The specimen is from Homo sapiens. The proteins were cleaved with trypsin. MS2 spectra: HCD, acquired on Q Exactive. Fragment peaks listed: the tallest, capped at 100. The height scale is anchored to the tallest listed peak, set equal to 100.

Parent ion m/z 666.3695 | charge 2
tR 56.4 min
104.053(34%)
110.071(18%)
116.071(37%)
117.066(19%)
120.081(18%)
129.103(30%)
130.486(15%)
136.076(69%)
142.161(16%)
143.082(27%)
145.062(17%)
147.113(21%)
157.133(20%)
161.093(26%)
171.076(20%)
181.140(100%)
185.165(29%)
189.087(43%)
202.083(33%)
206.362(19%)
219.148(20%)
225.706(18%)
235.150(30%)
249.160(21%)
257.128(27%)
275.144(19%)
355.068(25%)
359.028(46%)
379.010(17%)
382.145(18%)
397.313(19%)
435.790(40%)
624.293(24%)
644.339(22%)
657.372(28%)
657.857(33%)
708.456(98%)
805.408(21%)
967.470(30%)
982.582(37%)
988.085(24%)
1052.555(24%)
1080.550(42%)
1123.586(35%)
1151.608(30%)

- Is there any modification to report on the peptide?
  Modified: yes (a heavy SILAC label on R6 and a heavy SILAC label on R12).

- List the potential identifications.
  - SGGMER(+6)PFVLAR(+6): 99%

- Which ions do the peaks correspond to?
  181.140 [y1]; 708.456 [y6]; 435.790 [y7(2+)]; 145.062 [b2]; 202.083 [b3]; 624.293 [b6]; 967.470 [b9]; 1080.550 [b10]; 1151.608 [b11]; 235.150 [y2-NH3]; 982.582 [y8-NH3]; 117.066 [a2]; 657.372 [parent-H2O(2+)]; 657.857 [parent-NH3(2+)]; 104.053 [immonium M]; 120.081 [immonium F]

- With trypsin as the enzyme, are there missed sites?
  It has none.

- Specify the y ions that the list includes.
  y1, y6 and y7.

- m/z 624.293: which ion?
  m/z 624.293 is identified as b6, representing the first 6 residues (SGGMER), charge 1+.